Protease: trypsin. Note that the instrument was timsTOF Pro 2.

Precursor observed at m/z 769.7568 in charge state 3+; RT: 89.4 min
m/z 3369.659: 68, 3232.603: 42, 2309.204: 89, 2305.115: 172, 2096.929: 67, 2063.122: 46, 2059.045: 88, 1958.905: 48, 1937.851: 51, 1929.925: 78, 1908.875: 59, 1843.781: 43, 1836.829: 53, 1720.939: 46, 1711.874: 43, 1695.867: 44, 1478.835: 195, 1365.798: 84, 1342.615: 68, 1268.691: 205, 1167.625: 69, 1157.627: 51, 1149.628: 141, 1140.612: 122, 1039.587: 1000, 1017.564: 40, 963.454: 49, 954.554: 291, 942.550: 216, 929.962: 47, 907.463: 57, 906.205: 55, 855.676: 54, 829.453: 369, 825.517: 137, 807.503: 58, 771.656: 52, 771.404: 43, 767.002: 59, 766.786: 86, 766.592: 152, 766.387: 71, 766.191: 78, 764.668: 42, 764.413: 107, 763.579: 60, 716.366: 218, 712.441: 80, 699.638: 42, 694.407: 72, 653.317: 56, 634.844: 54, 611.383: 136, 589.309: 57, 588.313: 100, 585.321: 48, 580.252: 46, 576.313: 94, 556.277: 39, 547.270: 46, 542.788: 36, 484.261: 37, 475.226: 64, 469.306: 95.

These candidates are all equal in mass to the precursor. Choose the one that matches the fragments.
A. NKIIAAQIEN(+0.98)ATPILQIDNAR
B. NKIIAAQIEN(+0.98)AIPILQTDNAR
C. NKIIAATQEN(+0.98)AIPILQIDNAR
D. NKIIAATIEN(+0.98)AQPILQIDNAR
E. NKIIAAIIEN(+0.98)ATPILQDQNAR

It's D: NKIIAATIEN(+0.98)AQPILQIDNAR.

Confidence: probable, 95%
Fragment assignments: [(469.31, "b4"), (475.23, "y4"), (588.31, "y5"), (611.38, "b6"), (634.84, "b12++"), (712.44, "b7"), (716.37, "y6"), (807.50, "b8-H2O"), (825.52, "b8"), (829.45, "y7"), (942.55, "y8"), (954.55, "b9"), (1039.59, "y9"), (1140.61, "b11"), (1149.63, "y10-H2O"), (1167.63, "y10"), (1268.69, "b12"), (1478.84, "b14")]